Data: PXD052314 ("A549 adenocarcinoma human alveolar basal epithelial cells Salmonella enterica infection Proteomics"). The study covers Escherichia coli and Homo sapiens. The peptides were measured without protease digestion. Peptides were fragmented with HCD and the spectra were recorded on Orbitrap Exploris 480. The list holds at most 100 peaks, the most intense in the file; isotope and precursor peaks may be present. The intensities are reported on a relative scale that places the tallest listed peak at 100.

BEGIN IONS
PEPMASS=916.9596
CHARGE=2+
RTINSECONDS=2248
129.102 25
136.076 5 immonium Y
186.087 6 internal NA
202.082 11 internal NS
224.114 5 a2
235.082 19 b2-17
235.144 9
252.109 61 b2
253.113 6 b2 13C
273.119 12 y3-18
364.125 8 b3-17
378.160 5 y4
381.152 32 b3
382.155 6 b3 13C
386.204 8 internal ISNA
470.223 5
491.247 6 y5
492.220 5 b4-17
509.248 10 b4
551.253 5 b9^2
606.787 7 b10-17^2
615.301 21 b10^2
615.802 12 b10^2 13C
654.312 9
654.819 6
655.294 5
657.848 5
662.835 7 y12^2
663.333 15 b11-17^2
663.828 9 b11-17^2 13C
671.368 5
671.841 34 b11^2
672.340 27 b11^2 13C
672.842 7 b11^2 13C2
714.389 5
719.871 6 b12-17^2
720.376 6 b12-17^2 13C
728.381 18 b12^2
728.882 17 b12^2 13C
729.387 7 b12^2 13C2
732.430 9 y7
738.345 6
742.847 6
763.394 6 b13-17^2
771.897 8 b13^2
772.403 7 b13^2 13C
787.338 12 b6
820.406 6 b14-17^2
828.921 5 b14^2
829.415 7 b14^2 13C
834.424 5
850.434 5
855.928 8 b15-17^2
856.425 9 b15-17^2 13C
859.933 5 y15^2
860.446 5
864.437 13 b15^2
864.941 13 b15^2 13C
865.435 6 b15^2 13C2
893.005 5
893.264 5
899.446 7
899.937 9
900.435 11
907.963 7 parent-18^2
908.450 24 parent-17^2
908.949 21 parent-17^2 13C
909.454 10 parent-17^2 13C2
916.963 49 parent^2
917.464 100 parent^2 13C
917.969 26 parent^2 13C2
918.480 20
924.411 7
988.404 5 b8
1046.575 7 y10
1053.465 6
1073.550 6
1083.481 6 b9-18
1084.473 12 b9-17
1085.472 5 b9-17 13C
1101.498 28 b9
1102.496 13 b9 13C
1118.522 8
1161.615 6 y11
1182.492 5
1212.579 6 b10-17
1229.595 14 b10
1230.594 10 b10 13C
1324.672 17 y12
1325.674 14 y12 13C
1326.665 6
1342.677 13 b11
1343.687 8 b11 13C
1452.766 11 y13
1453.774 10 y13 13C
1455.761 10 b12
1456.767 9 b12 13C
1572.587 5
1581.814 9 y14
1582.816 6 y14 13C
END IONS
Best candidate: NHEKYDNSLKIISNAS
Match confidence: 99%
Molecular formula: C78H125N23O28
Calculated monoisotopic mass: 1831.9064 Da
Intensity explained: 83%
Backbone bonds with an ion: 14 of 15
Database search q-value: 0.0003
Protein match: Glyceraldehyde-3-phosphate dehydrogenase (GAPDH, P04406)
Location: 136-151
Taxon: Homo sapiens
Measured neutral mass: 1831.905 Da
Order not shown by the fragments: N7-S8